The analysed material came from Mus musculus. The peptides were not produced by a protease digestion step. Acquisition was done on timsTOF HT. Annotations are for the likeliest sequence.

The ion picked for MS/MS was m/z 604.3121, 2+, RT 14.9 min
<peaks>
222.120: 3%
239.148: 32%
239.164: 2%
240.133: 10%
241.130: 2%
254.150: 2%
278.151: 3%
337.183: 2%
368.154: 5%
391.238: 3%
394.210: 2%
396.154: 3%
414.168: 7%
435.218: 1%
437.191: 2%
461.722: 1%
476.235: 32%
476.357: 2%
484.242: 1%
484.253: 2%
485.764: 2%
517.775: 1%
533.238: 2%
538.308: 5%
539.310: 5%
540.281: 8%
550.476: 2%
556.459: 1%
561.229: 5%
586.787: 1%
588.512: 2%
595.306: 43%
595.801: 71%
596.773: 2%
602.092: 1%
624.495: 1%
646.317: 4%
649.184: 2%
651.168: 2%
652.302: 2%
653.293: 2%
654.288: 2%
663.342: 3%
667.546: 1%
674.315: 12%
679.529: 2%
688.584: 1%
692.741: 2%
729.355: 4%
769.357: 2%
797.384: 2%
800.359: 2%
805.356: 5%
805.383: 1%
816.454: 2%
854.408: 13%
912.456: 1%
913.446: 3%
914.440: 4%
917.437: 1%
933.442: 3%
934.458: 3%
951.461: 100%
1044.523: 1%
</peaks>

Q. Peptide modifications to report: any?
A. No, there is none to report.

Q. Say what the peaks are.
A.
- 278.15: y2 +MK
- 391.24: y3 +L
- 538.31: y4 +F
- 797.38: y7 +GSD
- 854.41: y8 +G
- 951.46: y9 +P
- 476.24: y9(2+)
- 540.28: y10(2+) +K
- 933.44: y9-H2O
- 239.15: b2-H2O
- 240.13: b2-NH3
- 337.18: b3-NH3
- 394.21: b4-NH3
- 652.30: b7-H2O
- 653.29: b7-NH3
- 800.36: b8-NH3
- 912.46: b9-H2O
- 913.45: b9-NH3
- 595.31: prec-H2O(2+)
- 595.80: prec-NH3(2+)
- 561.23: int(PGGSDF)

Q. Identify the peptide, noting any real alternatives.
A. QKPGGSDFLMK - 99%

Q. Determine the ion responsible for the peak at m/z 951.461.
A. What appears at m/z 951.461 is y9, namely the last 9 residues (PGGSDFLMK), charge 1+.

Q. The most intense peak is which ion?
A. It is y9 at m/z 951.461: the last 9 residues (PGGSDFLMK), charge 1+.

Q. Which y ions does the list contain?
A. y2, y3, y4, y7, y8, y9 and y10.

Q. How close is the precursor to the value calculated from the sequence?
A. The calculated m/z comes out at 604.3106, for an error of +2.4 ppm.